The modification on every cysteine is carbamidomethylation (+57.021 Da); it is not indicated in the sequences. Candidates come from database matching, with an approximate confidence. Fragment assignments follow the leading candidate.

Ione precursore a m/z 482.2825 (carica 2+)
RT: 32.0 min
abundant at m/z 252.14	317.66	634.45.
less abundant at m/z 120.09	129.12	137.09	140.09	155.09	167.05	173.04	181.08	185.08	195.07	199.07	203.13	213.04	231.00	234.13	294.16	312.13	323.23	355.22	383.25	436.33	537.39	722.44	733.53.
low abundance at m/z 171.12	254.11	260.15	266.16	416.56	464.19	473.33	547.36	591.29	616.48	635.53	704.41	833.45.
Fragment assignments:
* 137.09 = y1-H2O+
* 155.09 = y1+
* 203.13 = a2+
* 213.04 = b2-H2O+
* 231.00 = b2+
* 234.13 = y2-H2O+
* 252.14 = y2+
* 312.13 = b3-H2O+
* 317.66 = y6++
* 323.23 = y3+
* 436.33 = y4+
* 473.33 = p-H2O++
* 537.39 = y5+
* 616.48 = y6-H2O+
* 634.45 = y6+
* 635.53 = y6+ isotope
* 733.53 = y7+
Best candidate: ETVPTLAPK(+8) - 0.99
Modifications: a heavy SILAC label on K9
Molecular formula: C37[13C]6H74N8[15N]2O14
Calculated monoisotopic mass: 962.5528 Da
Share of listed intensity explained: 68%
Bond coverage: 7 of 8
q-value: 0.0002
Stretches of unproven order: E1-T2

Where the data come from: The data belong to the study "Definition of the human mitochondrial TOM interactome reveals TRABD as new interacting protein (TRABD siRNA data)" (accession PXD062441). Origin (species): Homo sapiens. Sample details: strain: HEK293 Flp-In T-REx; material: whole cell lysate; medium: SILAC DMEM high glucose with 10% dialyzed FBS; time: 72 h after siRNA transfection; silac mix: TRABD siRNA versus non-targeting siRNA. Digestion was done with trypsin. Setup: Orbitrap Ascend, HCD. Fragments were measured at unit resolution, so match them within 0.5 m/z.